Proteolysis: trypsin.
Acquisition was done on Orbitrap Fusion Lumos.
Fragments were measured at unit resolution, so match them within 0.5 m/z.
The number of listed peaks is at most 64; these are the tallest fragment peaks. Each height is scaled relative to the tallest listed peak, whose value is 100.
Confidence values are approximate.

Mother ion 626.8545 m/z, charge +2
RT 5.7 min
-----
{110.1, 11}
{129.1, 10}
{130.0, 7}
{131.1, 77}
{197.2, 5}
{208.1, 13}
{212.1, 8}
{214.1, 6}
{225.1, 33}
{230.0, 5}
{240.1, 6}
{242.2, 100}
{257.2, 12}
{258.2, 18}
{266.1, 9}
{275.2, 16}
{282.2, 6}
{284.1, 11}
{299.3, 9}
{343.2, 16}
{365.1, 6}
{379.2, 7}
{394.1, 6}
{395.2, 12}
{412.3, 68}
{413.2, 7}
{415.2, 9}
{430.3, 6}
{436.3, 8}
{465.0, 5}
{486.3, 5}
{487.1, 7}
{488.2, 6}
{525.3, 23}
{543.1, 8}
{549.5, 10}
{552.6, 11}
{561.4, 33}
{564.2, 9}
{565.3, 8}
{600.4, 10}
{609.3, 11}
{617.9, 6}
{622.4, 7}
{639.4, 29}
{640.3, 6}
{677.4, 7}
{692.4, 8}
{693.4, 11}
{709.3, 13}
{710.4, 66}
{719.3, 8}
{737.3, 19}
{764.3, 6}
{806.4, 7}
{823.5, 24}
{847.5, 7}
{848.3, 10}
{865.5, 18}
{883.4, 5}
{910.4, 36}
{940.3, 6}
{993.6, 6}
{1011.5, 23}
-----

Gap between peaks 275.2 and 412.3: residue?
The two peaks differ by 137.1; this matches histidine (H), residue mass 137.1.

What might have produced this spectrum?
LQTSLANLHQK
P(correct): 0.99

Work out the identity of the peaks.
110.1: immonium H | 129.1: y1-18 | 214.1: a2 | 225.1: b2-17 | 242.2: b2 | 257.2: y2-18 | 258.2: y2-17 | 275.2: y2 | 343.2: b3 | 394.1: y3-18 | 395.2: y3-17 | 412.3: y3 | 430.3: b4 | 525.3: y4 | 543.1: b5 | 561.4: y10-18^2 | 617.9: precursor-18^2 | 639.4: y5 | 640.3: y5 13C | 692.4: y6-18 | 693.4: y6-17 | 710.4: y6 | 806.4: y7-17 | 823.5: y7 | 910.4: y8 | 993.6: y9-18 | 1011.5: y9

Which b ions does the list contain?
b2, b3, b4 and b5.

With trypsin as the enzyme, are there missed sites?
Zero.

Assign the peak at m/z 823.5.
m/z 823.5, ion y7, the last 7 residues (LANLHQK), charge 1+.